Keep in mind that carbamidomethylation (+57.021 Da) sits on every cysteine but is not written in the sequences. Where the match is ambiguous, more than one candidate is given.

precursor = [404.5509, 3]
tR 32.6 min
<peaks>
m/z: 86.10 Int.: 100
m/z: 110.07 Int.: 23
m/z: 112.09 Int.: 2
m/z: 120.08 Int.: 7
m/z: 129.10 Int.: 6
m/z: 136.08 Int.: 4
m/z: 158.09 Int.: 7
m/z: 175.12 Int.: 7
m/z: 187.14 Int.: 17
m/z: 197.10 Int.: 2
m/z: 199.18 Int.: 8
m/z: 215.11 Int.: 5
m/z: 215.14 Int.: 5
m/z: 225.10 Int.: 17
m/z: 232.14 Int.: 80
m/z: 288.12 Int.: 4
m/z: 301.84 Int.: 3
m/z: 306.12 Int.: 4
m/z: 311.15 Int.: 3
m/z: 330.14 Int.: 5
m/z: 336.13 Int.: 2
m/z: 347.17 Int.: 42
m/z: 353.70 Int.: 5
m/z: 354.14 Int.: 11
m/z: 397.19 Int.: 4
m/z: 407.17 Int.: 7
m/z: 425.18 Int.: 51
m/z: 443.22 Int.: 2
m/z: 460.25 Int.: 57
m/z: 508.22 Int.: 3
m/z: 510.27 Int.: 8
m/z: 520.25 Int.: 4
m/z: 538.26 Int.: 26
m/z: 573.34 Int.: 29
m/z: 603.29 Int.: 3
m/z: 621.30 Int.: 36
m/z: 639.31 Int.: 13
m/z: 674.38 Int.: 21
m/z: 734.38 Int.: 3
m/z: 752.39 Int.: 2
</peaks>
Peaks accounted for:
175.12 y(1)
232.14 y(2)
347.17 y(3)
460.25 y(4)
573.34 y(5)
674.38 y(6)
225.10 b(2)
354.14 b(3)
425.18 b(4)
538.26 b(5)
639.31 b(6)
752.39 b(7)
158.09 y(1)-17
215.11 y(2)-17
330.14 y(3)-17
443.22 y(4)-17
336.13 b(3)-18
407.17 b(4)-18
520.25 b(5)-18
621.30 b(6)-18
311.15 b(6)-18^2
734.38 b(7)-18
197.10 a(2)
397.19 a(4)
510.27 a(5)
187.14 int IT-28
215.14 int IT
288.12 int SEA
86.10 Imm-L/I
110.07 Imm-H
112.09 Imm-R-17
Possible identities:
* HSEAITLLDGR [very high, 99%]
Mods: none
Formula: C51H86N16O18
Calculated mass: 1210.6306 Da
Error: +0.2 ppm
Bonds covered: 9 of 10
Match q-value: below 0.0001
Organism: Sordaria macrospora
Neutral mass: 1210.631 Da

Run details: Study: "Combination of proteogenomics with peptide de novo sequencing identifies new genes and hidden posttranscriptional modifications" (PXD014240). Species sampled: Sordaria macrospora. Conditions of this sample: strain: R19027 (wild type); genotype: wild type; genome: PRJNA391581; material: mycelium; time: 7 days; medium: BMM liquid medium; method: trypsin digestion, pH 8. Digested with trypsin.